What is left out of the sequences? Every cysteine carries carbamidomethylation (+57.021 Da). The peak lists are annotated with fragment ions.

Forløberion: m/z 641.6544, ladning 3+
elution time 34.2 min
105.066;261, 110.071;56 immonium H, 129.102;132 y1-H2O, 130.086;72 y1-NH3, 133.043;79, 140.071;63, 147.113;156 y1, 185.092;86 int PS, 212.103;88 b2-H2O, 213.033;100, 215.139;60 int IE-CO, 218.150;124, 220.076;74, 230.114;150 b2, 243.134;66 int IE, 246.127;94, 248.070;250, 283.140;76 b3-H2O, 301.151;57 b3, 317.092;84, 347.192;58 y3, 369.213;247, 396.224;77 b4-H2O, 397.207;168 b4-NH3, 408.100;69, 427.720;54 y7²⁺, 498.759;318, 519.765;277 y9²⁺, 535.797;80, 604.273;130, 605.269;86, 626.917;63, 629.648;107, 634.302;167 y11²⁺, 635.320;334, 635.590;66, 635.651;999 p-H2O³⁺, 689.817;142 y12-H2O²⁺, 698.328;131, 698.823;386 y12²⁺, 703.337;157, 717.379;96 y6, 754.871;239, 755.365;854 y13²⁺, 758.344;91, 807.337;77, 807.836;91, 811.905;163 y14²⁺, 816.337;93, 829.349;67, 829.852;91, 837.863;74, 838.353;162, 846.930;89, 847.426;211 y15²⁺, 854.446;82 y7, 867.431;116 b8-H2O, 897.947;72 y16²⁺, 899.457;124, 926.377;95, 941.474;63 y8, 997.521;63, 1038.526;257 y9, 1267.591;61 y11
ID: QTAIIENN[Deamidated]PSHLEQAEK
How sure: tentative
Could also be: QTAIIEN[Deamidated]NPSHLEQAEK, tentative
Same sequence; the site is what is uncertain.
Protein's organism: Caenorhabditis elegans; Neutral mass: 1921.941 Da

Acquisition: The biological source of the sample is Caenorhabditis elegans. Conditions of this sample: treatment: BS3 cross-linking; dose: 0.5 mM BS3; extract: in-gel trypsin digest of cross-linked bands. Digestion: trypsin. Spectra were acquired on Orbitrap Ascend.